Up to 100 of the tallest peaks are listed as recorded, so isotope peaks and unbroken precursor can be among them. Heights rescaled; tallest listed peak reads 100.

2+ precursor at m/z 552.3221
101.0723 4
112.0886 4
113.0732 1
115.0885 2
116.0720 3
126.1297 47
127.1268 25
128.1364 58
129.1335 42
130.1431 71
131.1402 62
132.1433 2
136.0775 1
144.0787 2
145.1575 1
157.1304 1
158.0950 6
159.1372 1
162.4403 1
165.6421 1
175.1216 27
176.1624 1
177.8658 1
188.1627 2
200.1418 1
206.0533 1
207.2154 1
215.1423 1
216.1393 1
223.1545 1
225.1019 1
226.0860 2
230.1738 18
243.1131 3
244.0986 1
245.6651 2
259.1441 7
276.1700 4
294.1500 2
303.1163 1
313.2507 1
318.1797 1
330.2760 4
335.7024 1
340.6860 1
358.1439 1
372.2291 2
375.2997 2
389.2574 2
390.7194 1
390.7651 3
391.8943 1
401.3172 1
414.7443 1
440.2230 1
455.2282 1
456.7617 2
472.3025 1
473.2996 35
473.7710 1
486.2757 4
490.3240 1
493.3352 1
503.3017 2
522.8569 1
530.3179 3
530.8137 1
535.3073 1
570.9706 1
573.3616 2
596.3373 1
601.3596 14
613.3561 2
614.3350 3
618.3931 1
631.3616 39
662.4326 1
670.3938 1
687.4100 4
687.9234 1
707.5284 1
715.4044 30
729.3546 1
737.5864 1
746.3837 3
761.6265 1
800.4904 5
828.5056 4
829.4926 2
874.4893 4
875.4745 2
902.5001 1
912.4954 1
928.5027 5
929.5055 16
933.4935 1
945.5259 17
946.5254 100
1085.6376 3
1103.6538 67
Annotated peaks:
175.1216 → y_1+ +R
276.1700 → y_2+ +T
389.2574 → y_3+ +L
503.3017 → y_4+ +N
631.3616 → y_5+ +Q
746.3837 → y_6+ +D
473.2996 → b_2+ +K[TMT6plex]D
601.3596 → b_3+ +Q
715.4044 → b_4+ +N
414.7443 → b_5++ +L
158.0950 → y_1-NH3+
259.1441 → y_2-NH3+
372.2291 → y_3-NH3+
486.2757 → y_4-NH3+
613.3561 → y_5-H2O+
614.3350 → y_5-NH3+
456.7617 → b_6-NH3++
330.2760 → a_1+
573.3616 → a_3+
687.4100 → a_4+
1103.6538 → parent+
358.1439 → int(DQN)
101.0723 → imm Q
112.0886 → imm R-NH3
230.1738 → intact tag
126.1297 → tag reporter
127.1268 → tag reporter
128.1364 → tag reporter
129.1335 → tag reporter
130.1431 → tag reporter
131.1402 → tag reporter
132.1433 → tag reporter isotope
Assignment: K[TMT6plex]DQNLTR, 0.85; else [TMT6plex]-KDQNLTR, 0.05
Modified residues: a TMT 6/10/11-plex tag on K1; Formula: C43[13C]4H83N14[15N]O15; Precursor mass error: -0.1 ppm; Backbone bonds with an ion: 6 of 6; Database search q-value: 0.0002; Protein: Sodium- and chloride-dependent glycine transporter 1 (Slc6a9, P28571); Position in protein: 80-86; Protein's organism: Mus musculus; Neutral mass: 1102.630 Da

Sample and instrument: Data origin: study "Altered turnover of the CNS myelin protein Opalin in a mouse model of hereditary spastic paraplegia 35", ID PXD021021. The sample is from Mus musculus. Sample conditions: material: brain myelin; mixed conditions: wild type and FA2H knockout at 6, 13 and 17 months. The peptides result from digestion with trypsin. The mass spectrometer was LTQ Orbitrap Velos. Multiply charged fragments may be listed at their singly charged m/z, since the data were charge-deconvoluted.